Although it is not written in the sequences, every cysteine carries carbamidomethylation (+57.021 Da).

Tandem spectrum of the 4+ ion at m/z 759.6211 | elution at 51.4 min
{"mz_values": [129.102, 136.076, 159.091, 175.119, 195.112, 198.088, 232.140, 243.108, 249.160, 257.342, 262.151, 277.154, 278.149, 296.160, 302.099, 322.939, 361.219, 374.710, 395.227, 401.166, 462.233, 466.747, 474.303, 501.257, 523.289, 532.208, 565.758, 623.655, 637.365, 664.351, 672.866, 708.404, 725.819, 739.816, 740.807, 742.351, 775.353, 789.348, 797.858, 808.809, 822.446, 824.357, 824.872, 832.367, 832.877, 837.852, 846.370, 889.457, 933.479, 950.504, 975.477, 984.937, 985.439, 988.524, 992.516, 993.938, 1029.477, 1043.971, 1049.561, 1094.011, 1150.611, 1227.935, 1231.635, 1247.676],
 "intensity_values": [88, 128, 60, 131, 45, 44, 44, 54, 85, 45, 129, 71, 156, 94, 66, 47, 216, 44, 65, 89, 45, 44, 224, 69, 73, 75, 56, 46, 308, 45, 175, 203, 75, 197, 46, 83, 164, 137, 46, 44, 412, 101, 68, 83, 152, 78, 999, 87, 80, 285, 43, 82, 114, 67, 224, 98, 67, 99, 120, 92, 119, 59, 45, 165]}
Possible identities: {"WTGRPTCRDTSCVNPPTVQNAYIVSR": "99%"}
Mods: only the fixed ones; Molecular formula: C128H203N41O41S2; Calculated monoisotopic mass: 3034.4502 Da; Matched intensity: 69%; Protein: Complement factor H (CFH, P08603); Stretches of unproven order: W1-R4, P5-D9, T10-C12
Fragment annotation: y1 = 175.119, y2 = 262.151, y3 = 361.219, y4 = 474.303, y5 = 637.365, y6 = 708.404, y7 = 822.446, y8 = 950.504, y10 = 1150.611, y11 = 1247.676, y12^2+ = 672.866, b4 = 501.257, b9^2+ = 565.758, b12^2+ = 739.816, b13^2+ = 789.348, b14^2+ = 846.370, b17^2+ = 993.938, y8-NH3 = 933.479, y8-H2O^2+ = 466.747, y12-NH3^2+ = 664.351, b14-NH3^2+ = 837.852, b17-H2O^2+ = 984.937, b17-NH3^2+ = 985.439, int(PP) = 195.112, int(QN) = 243.108, int(YI-CO) = 249.160, int(YI) = 277.154, int(PPT-H2O) = 278.149, int(PPT) = 296.160, int(PPTV) = 395.227, int(NAYI) = 462.233, int(PPTVQ) = 523.289, immonium Y = 136.076, immonium W = 159.091

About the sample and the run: This sample is of Homo sapiens origin. Conditions of this sample: clinical group: histologically normal; time: adult; material: gallbladder; extract: basic reversed-phase peptide fractionation; method: basic reversed-phase fractionation, LTQ Orbitrap Elite; fraction: 14. Digestion enzyme: trypsin. Fragmentation: HCD.